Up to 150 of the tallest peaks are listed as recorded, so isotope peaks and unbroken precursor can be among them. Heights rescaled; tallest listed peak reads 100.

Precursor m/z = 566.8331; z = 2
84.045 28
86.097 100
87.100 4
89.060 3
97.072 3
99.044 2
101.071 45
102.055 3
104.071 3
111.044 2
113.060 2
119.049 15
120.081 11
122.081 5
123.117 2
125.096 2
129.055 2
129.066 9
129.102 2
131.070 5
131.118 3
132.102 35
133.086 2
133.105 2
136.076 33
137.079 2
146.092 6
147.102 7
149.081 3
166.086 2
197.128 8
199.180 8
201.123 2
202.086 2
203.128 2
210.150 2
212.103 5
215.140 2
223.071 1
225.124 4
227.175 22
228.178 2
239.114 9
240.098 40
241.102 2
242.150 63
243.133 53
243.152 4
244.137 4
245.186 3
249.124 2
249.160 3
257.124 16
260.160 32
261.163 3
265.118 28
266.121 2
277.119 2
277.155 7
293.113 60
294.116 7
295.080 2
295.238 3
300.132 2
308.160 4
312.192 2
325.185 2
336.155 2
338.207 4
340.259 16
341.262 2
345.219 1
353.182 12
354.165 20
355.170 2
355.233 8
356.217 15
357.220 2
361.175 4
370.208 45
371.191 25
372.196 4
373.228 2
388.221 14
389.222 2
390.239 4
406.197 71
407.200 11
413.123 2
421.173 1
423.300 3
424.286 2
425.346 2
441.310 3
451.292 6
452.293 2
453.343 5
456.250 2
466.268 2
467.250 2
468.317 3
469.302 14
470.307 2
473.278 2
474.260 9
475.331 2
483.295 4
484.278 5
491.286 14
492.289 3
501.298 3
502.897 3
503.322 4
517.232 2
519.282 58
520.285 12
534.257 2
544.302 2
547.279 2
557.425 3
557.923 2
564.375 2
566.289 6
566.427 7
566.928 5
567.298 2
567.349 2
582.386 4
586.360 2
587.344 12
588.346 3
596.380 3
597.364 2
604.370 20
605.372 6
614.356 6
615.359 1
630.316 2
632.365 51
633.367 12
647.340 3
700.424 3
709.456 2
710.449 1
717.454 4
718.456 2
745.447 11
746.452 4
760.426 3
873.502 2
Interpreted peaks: y1 +L at 132.102; y2 +Q at 260.160; y3 +Q at 388.221; y4 +I at 501.298; b2 +YE at 293.113; b3 +L at 406.197; b4 +L at 519.282; b5 +L at 632.365; b6 +I at 745.447; b7 +Q at 873.502; y2-H2O at 242.150; y2-NH3 at 243.133; y3-H2O at 370.208; y3-NH3 at 371.191; y4-H2O at 483.295; y4-NH3 at 484.278; y5-NH3 at 597.364; y6-NH3 at 710.449; b5-H2O at 614.356; a2 at 265.118; a4 at 491.286; a5 at 604.370; a6 at 717.454; int LL-CO at 199.180; int LL at 227.175; int QQ at 257.124; int ELL-H2O at 338.207; int LLL at 340.259; int LIQ at 355.233; int ELL at 356.217; int LLLI at 453.343; int LLIQ at 468.317; int ELLL at 469.302; E-H2O immonium at 84.045; L/I immonium at 86.097; Q immonium at 101.071; E immonium at 102.055; Y immonium at 136.076; L/I immonium iso1 at 87.100; y1 iso1 at 133.105; Y immonium iso1 at 137.079; int LL iso1 at 228.178; y2-H2O iso1 at 243.152; y2-NH3 iso1 at 244.137; y2 iso1 at 261.163; a2 iso1 at 266.121; b2 iso1 at 294.116; int LLL iso1 at 341.262; int ELL iso1 at 357.220; y3-NH3 iso1 at 372.196; y3 iso1 at 389.222; b3 iso1 at 407.200; int ELLL iso1 at 470.307; a4 iso1 at 492.289; b4 iso1 at 520.285; a5 iso1 at 605.372; b5-H2O iso1 at 615.359; b5 iso1 at 633.367; a6 iso1 at 718.456; b6 iso1 at 746.452
Top candidate: YELLLIQQL
Posterior probability: 0.99
Mods: none; Theoretical neutral mass: 1131.6540 Da; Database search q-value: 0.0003; Protein: Cyclin-H (CCNH, P51946); Residues: 146-154; Species: Homo sapiens

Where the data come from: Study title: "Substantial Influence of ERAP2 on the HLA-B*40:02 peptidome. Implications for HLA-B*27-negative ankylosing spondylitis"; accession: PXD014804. Taxonomy: Homo sapiens. Sample conditions: strain: HMy2.C1R transfected with HLA-B*40:02; material: B lymphoblastoid cells; extract: HLA class I-bound peptides (W6/32 immunoaffinity, acid elution). No protease was used to prepare these peptides. MS2 spectra: HCD, acquired on Q Exactive.